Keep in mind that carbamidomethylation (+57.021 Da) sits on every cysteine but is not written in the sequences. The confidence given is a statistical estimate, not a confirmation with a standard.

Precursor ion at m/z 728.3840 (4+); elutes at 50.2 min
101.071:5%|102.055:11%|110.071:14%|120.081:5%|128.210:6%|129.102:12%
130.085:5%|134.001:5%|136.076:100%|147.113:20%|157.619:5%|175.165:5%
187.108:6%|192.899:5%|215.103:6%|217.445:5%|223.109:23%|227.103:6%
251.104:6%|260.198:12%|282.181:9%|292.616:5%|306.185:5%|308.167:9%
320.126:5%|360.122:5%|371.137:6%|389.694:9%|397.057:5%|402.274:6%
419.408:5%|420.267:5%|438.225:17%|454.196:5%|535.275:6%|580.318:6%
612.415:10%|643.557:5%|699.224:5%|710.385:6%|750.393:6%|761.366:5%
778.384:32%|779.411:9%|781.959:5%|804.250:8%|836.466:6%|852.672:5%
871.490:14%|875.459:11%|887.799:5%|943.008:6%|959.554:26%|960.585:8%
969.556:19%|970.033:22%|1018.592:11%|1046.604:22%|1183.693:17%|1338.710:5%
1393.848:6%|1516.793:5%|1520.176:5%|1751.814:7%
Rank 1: YSSNVRAPPPVAYN(+0.98)PIHSPSYPLAALK
Probability correct: 0.85
Other contenders: anything else, 0.15
PTMs: deamidation on N14; Order not shown by the fragments: Y1-S2, S3-A7, V11-H17, P19-Y21, P22-L23
Peaks accounted for:
110.07	imm H
129.10	y1-H2O
130.09	y1-NH3
136.08	imm Y
147.11	y1
223.11	a2
251.10	b2
260.20	y2
282.18	PLA internal
320.13	b3-H2O
389.69	b7²⁺
402.27	y4
438.23	b8²⁺
535.28	b10²⁺
612.42	y6
750.39	a7
761.37	b7-NH3
778.38	b7
959.55	y9
970.03	y18²⁺
1046.60	y10

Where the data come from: The sample analysed here came from Homo sapiens. Enzyme used for proteolysis: trypsin. Acquired with HCD fragmentation.